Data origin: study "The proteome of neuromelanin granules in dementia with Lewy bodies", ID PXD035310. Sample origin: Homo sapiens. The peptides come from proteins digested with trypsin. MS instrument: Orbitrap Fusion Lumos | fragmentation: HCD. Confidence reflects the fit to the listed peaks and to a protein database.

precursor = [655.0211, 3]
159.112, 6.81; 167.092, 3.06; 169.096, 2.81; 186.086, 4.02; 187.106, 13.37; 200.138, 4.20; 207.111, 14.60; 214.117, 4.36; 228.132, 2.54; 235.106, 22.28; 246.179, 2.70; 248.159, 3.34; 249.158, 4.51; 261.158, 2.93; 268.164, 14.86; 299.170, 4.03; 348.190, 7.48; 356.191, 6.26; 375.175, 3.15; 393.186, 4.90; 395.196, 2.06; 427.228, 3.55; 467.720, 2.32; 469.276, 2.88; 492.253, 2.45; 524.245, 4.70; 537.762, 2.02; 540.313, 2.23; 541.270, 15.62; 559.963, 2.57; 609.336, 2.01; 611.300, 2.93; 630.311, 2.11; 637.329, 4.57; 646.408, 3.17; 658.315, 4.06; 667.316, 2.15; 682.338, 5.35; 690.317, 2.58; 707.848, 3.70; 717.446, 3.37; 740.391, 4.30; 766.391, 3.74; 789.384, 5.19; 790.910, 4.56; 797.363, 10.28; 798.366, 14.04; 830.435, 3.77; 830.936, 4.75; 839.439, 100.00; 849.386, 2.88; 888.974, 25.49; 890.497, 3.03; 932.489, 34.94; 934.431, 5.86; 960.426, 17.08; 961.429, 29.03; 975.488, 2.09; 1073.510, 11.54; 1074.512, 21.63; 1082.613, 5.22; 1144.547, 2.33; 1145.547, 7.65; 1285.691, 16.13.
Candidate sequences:
1) VSVPTH[+57.0215]PEAVGDASLTVVK (prob. 90%)
Modified residues: carbamidomethylation on H6
Calculated mass: 1962.0422 Da
Error: -0.4 ppm
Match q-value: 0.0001
From protein: Versican core protein (VCAN, P13611)
Species: Homo sapiens
Stretches of unproven order: P7-A9, V10-D12, S14-V17, V18-K19
Assignments:
mz,ion
159.112,a2
169.096,b2-H2O
187.106,b2
228.132,internal AVG
246.179,y2
268.164,b3-H2O
375.175,internal PTH[+57.0215]-H2O
393.186,internal PTH[+57.0215]
492.253,internal VPTH[+57.0215]
559.963,y16^3
646.408,y6
690.317,internal PTH[+57.0215]PEA
717.446,y7
740.391,y14^2
790.910,y15^2
830.435,y16-H2O^2
830.936,y16-H2O^2 iso1
839.439,y16^2
888.974,y17^2
932.489,y18^2
975.488,b9
1285.691,y13